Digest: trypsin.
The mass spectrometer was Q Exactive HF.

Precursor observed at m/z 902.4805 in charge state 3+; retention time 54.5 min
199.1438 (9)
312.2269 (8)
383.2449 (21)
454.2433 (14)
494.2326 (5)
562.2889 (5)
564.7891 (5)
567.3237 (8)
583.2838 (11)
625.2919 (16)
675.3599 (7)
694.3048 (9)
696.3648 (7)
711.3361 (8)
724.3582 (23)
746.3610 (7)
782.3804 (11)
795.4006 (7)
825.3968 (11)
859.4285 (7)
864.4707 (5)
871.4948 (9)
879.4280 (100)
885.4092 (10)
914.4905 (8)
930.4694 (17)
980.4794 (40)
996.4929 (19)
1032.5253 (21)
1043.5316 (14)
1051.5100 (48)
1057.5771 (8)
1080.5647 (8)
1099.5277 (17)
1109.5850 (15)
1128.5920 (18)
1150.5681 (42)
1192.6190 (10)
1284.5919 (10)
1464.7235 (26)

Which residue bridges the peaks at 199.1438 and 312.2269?
The separation is 113.0831, consistent with leucine or isoleucine (L/I) at residue mass 113.0841.

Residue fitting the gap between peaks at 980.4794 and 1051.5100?
For a gap of 71.0306, the match is alanine (A), with residue mass 71.0371.

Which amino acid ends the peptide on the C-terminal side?
It is histidine (H).

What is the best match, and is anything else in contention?
VVIAYEPVWAIGTGVVATPAQAQEVH - 99%

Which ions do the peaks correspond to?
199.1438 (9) [b2]
312.2269 (8) [b3]
383.2449 (21) [?]
454.2433 (14) [internal PVWA]
494.2326 (5) [y4-H2O]
562.2889 (5) [?]
564.7891 (5) [?]
567.3237 (8) [internal PVWAI]
583.2838 (11) [y5]
625.2919 (16) [internal PAQAQE]
675.3599 (7) [b6]
694.3048 (9) [y6-NH3]
696.3648 (7) [?]
711.3361 (8) [y6]
724.3582 (23) [y15-NH3^2+]
746.3610 (7) [?]
782.3804 (11) [y7]
795.4006 (7) [?]
825.3968 (11) [?]
859.4285 (7) [?]
864.4707 (5) [?]
871.4948 (9) [b8]
879.4280 (100) [y8]
885.4092 (10) [?]
914.4905 (8) [?]
930.4694 (17) [?]
980.4794 (40) [y9]
996.4929 (19) [?]
1032.5253 (21) [?]
1043.5316 (14) [?]
1051.5100 (48) [y10]
1057.5771 (8) [b9]
1080.5647 (8) [y21^2+]
1099.5277 (17) [?]
1109.5850 (15) [?]
1128.5920 (18) [b10]
1150.5681 (42) [y11]
1192.6190 (10) [?]
1284.5919 (10) [?]
1464.7235 (26) [y15]

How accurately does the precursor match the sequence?
Against the calculated m/z of 902.4814, the error is -1.0 ppm.

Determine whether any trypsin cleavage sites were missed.
Zero missed sites.